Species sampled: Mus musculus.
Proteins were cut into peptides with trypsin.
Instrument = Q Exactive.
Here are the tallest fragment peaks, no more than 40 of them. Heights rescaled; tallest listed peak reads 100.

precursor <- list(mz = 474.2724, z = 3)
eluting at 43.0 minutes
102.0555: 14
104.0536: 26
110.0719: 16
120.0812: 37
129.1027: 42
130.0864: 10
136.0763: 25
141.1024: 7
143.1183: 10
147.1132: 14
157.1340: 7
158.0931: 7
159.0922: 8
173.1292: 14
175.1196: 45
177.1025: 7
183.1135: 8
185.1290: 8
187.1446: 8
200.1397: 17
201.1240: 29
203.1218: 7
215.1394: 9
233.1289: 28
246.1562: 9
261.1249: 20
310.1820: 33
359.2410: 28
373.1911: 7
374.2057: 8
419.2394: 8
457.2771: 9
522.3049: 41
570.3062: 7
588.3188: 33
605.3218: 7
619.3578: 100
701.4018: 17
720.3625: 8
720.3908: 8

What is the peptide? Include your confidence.
KSLAGMLTPYIAR (very strong, 99%)

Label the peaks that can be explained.
y1 at 175.12; y2 at 246.16; y3 at 359.24; y4 at 522.30; y5 at 619.36; y5(2+) at 310.18; b5 at 457.28; b6 at 588.32; b7 at 701.40; y1-NH3 at 158.09; b6-H2O at 570.31; internal LA-CO at 157.13; internal SL-CO at 173.13; internal SL-H2O at 183.11; internal LA at 185.13; internal LT-CO at 187.14; internal SL at 201.12; internal LT at 215.14; internal PY-CO at 233.13; internal PY at 261.12; internal LAGM at 373.19; internal PYI at 374.21; Imm-M at 104.05; Imm-Y at 136.08

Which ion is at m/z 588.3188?
m/z 588.3188: b6, the first 6 residues (KSLAGM), charge 1+.

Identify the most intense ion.
The peak at m/z 619.3578 belongs to y5, i.e. the last 5 residues (PYIAR), charge 1+.

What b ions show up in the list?
b5, b6 and b7.